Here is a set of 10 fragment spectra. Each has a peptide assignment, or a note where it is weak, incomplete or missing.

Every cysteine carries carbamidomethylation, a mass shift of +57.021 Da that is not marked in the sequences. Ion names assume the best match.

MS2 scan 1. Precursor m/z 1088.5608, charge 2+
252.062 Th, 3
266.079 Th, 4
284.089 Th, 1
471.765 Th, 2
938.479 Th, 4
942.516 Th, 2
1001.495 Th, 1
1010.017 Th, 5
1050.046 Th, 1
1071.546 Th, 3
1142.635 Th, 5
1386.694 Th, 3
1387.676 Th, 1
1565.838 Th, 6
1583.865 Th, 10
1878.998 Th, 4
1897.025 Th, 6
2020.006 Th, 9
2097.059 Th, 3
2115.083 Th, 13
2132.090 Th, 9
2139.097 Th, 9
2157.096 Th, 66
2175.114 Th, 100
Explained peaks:
| m/z | ion |
|---|---|
| 942.516 | y7 |
| 1583.865 | y13 |
| 1897.025 | y16 |
| 1565.838 | y13-H2O |
| 1878.998 | y16-H2O |
| 2175.114 | parent |
Proposed sequence: YDVVDVQVISDRETQRPR selected as M+1 (60%)

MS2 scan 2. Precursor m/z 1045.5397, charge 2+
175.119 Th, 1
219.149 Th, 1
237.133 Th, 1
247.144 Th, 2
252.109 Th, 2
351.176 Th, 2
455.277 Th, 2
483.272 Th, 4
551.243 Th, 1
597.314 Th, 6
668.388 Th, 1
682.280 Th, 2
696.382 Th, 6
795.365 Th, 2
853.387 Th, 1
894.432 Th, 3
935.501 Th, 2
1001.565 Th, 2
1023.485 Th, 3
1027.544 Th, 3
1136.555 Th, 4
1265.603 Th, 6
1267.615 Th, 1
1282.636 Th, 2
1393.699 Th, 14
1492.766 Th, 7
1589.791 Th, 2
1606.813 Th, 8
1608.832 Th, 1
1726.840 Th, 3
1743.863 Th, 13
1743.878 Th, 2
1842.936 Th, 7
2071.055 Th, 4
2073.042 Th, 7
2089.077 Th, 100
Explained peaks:
| m/z | ion |
|---|---|
| 175.119 | y1 |
| 551.243 | y4 |
| 682.280 | y5 |
| 795.365 | y6 |
| 894.432 | y7 |
| 1023.485 | y8 |
| 1136.555 | y9 |
| 1265.603 | y10 |
| 1393.699 | y11 |
| 1492.766 | y12 |
| 1606.813 | y13 |
| 1743.878 | y14 |
| 1842.936 | y15 |
| 247.144 | b2 |
| 483.272 | b4 |
| 597.314 | b5 |
| 696.382 | b6 |
| 1589.791 | y13-NH3 |
| 1726.840 | y14-NH3 |
| 935.501 | b8-H2O |
| 219.149 | a2 |
| 455.277 | a4 |
| 668.388 | a6 |
| 2089.077 | parent |
| 351.176 | internal-VHN |
Proposed sequence: FVVHNVKELEVLMMMNR selected as M+1 (99%)
Mods: none
Chemical formula: C92H153N25O24S3
Share of listed intensity explained: 83%
Backbone bonds with an ion: 13 of 16
Species: Nematostella vectensis

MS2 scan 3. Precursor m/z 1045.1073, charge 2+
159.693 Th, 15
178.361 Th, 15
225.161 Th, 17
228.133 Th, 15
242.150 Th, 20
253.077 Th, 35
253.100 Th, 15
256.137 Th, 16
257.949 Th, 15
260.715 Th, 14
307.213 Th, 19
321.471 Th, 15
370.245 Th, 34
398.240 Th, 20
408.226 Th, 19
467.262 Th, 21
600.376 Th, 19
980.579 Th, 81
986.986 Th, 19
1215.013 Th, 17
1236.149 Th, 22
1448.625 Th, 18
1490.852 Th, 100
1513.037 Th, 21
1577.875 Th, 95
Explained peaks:
| m/z | ion |
|---|---|
| 980.579 | y8 |
| 1490.852 | y12 |
| 1577.875 | y13 |
| 228.133 | b3 |
| 398.240 | b5 |
| 370.245 | a5 |
| 242.150 | internal-AGL |
| 600.376 | internal-PLYLL |
Proposed sequence: GVAGLISPWNLPLYLLSFK selected as M+1 (85%)
Mods: none
Chemical formula: C103H158N22O24
Share of listed intensity explained: 55%
Backbone bonds with an ion: 5 of 18
Species: Nematostella vectensis

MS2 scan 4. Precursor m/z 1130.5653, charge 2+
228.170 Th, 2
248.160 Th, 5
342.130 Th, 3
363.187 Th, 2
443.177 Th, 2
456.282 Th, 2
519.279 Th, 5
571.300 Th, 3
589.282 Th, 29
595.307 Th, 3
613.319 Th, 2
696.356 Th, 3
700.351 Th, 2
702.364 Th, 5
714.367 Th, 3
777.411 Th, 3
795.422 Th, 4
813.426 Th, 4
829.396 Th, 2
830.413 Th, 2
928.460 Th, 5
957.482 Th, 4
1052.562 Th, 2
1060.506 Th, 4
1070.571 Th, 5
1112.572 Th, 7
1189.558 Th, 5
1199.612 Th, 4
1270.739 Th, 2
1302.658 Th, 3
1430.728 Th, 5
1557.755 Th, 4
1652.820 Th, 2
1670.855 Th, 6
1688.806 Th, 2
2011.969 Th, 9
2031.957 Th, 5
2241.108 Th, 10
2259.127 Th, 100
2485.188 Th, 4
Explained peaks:
| m/z | ion |
|---|---|
| 248.160 | y2 |
| 363.187 | y3 |
| 589.282 | y5 |
| 702.364 | y6 |
| 830.413 | y7 |
| 1060.506 | y9 |
| 1189.558 | y10 |
| 1302.658 | y11 |
| 1430.728 | y12 |
| 1688.806 | y14 |
| 2031.957 | y17 |
| 228.170 | b2 |
| 456.282 | b4 |
| 571.300 | b5 |
| 700.351 | b6 |
| 829.396 | b7 |
| 957.482 | b8 |
| 1070.571 | b9 |
| 1199.612 | b10 |
| 1557.755 | b13 |
| 1670.855 | b14 |
| 2011.969 | b17 |
| 1052.562 | b9-H2O |
| 1652.820 | b14-H2O |
| 2259.127 | parent |
| 342.130 | internal-PED |
| 443.177 | internal-PEDT |
Proposed sequence: VKIDDEEKIETEQLPEDTK selected as M+1 (99%)
Mods: none
Chemical formula: C96H159N23O39
Share of listed intensity explained: 79%
Backbone bonds with an ion: 13 of 18
Species: Nematostella vectensis

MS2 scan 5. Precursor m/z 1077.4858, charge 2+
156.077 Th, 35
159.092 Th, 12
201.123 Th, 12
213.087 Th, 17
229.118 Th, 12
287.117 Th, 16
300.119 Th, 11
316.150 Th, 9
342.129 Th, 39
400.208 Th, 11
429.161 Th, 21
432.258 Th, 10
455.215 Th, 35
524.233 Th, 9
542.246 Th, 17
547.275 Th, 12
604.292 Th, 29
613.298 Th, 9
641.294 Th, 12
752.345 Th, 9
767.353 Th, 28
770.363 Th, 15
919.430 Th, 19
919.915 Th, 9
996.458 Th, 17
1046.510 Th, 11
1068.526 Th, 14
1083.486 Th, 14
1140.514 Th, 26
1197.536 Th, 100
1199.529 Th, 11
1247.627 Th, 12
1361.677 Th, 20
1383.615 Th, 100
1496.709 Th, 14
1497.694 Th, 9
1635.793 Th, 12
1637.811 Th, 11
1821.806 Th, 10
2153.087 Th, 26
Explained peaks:
| m/z | ion |
|---|---|
| 156.077 | y1 |
| 287.117 | y2 |
| 400.208 | y3 |
| 547.275 | y4 |
| 604.292 | y5 |
| 767.353 | y6 |
| 996.458 | y8 |
| 1083.486 | y9 |
| 542.246 | y9^2 |
| 1140.514 | y10 |
| 1197.536 | y11 |
| 1383.615 | y12 |
| 1496.709 | y13 |
| 229.118 | b2 |
| 316.150 | b3 |
| 770.363 | b7 |
| 752.345 | b7-H2O |
| 201.123 | a2 |
| 213.087 | internal-PD |
| 300.119 | internal-SPD |
| 342.129 | internal-PDE |
| 429.161 | internal-ESPD |
| 455.215 | internal-PDEL |
| 641.294 | internal-PDELW |
| 159.092 | immonium W |
Proposed sequence: VESPDELWGGSTQYGFLMH selected as M+1 (98%)
Mods: none
Chemical formula: C97H137N23O31S
Share of listed intensity explained: 76%
Backbone bonds with an ion: 14 of 18
Species: Nematostella vectensis

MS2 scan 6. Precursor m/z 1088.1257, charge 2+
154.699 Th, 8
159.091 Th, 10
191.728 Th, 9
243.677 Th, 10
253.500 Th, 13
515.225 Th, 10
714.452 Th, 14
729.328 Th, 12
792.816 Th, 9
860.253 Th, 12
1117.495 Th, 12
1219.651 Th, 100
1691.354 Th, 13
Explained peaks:
| m/z | ion |
|---|---|
| 1219.651 | y10 |
| 714.452 | b7 |
Proposed sequence: IVFLAGILQPPFFNPLYPK selected as M+1 (60%)

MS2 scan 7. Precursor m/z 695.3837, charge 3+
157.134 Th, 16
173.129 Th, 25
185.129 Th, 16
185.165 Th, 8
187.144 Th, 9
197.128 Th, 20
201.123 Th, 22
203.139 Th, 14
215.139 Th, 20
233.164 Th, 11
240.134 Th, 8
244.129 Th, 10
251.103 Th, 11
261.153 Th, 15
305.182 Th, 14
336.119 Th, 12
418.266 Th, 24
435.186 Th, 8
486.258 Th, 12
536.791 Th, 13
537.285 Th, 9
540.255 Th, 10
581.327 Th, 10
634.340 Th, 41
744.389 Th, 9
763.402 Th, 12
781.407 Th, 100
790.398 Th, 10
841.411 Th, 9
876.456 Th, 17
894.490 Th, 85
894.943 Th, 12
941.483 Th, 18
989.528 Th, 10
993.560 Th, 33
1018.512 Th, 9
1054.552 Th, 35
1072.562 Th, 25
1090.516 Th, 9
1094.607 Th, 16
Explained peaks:
| m/z | ion |
|---|---|
| 305.182 | y3 |
| 418.266 | y4 |
| 634.340 | y6 |
| 781.407 | y7 |
| 894.490 | y8 |
| 993.560 | y9 |
| 1094.607 | y10 |
| 486.258 | b4 |
| 989.528 | b8 |
| 201.123 | y4-NH3^2 |
| 763.402 | y7-H2O |
| 581.327 | b5-H2O |
| 744.389 | b6-H2O |
| 1072.562 | b9-H2O |
| 536.791 | b9-H2O^2 |
| 537.285 | b9-NH3^2 |
| 215.139 | a2 |
| 244.129 | internal-DK |
Proposed sequence: EIDKLYNLTVLFTDLGTK selected as M+1 (99%)
Mods: none
Chemical formula: C96H155N21O30
Share of listed intensity explained: 60%
Backbone bonds with an ion: 8 of 17
Species: Nematostella vectensis

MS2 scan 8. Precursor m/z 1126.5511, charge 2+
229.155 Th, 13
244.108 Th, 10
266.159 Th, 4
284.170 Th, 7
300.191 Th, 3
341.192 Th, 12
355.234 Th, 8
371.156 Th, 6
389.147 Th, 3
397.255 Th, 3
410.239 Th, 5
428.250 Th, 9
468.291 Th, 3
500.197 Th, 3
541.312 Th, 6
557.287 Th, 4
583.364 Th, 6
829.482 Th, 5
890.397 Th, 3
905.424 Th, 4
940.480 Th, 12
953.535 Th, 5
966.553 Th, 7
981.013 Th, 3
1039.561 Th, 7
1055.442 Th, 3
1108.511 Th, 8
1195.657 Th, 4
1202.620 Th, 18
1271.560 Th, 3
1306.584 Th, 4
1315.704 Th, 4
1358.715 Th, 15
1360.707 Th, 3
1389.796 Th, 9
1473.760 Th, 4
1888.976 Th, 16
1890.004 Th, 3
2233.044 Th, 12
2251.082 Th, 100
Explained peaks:
| m/z | ion |
|---|---|
| 341.192 | y3 |
| 541.312 | y5 |
| 953.535 | y9 |
| 1195.657 | y11 |
| 1358.715 | y12 |
| 1055.442 | b8 |
| 890.397 | b15-NH3^2 |
Proposed sequence: KCDSCQLYLEGEIISIHGK selected as M+2 (80%)

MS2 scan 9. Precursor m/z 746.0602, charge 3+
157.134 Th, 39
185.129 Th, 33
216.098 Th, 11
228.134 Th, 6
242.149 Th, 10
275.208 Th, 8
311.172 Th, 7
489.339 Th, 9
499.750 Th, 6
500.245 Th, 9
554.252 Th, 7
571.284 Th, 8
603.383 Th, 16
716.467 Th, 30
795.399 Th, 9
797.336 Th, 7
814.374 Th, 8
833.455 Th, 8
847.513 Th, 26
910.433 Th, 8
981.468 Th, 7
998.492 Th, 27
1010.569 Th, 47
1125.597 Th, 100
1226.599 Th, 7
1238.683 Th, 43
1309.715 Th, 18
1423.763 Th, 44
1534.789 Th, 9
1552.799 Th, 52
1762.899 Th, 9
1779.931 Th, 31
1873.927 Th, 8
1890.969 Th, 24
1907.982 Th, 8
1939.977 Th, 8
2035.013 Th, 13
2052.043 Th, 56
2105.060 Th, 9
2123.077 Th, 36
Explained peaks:
| m/z | ion |
|---|---|
| 275.208 | y2 |
| 489.339 | y4 |
| 603.383 | y5 |
| 716.467 | y6 |
| 847.513 | y7 |
| 1010.569 | y8 |
| 1125.597 | y9 |
| 1238.683 | y10 |
| 1309.715 | y11 |
| 1423.763 | y12 |
| 1552.799 | y13 |
| 833.455 | y14^2 |
| 1779.931 | y15 |
| 1907.982 | y16 |
| 2052.043 | y18 |
| 2123.077 | y19 |
| 185.129 | b2 |
| 242.149 | b3 |
| 571.284 | b6 |
| 998.492 | b10 |
| 1226.599 | b12 |
| 1534.789 | y13-H2O |
| 1762.899 | y15-NH3 |
| 1890.969 | y16-NH3 |
| 2035.013 | y18-NH3 |
| 2105.060 | y19-H2O |
| 311.172 | b4-H2O |
| 554.252 | b6-NH3 |
| 795.399 | b8-H2O |
| 910.433 | b9-NH3 |
| 981.468 | b10-NH3 |
| 157.134 | a2 |
| 216.098 | internal-SQ |
| 228.134 | internal-NL |
Proposed sequence: IAGSQNLENAIDYMLNTLKK (75%)

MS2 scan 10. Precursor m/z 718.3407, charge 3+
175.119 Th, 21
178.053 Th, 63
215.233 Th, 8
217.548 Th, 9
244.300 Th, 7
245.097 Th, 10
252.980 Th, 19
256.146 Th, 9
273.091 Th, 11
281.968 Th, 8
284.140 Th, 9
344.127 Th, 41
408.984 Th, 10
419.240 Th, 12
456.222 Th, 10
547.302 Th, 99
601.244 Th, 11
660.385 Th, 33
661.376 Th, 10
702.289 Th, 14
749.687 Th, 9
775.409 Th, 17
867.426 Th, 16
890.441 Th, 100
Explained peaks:
| m/z | ion |
|---|---|
| 175.119 | y1 |
| 419.240 | y3 |
| 547.302 | y5 |
| 660.385 | y6 |
| 775.409 | y7 |
| 890.441 | y8 |
| 344.127 | b3 |
| 601.244 | b5 |
| 702.289 | b6 |
| 256.146 | internal-PW-CO |
| 284.140 | internal-PW |
| 456.222 | internal-PWAT |
Proposed sequence: MDPWATSIDFVDDLGAIMR (99%)
Mods: none
Chemical formula: C95H145N23O30S2
Share of listed intensity explained: 68%
Backbone bonds with an ion: 9 of 18
Species: Nematostella vectensis

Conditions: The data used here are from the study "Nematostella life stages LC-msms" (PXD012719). Origin (species): Nematostella vectensis. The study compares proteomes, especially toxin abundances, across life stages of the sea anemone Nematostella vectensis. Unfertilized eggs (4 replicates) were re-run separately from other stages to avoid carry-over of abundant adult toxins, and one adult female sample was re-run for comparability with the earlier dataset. The peptides come from proteins digested with trypsin. Data were collected on Q Exactive. Where isotope peaks gave a fragment's charge, it was converted to its singly charged m/z.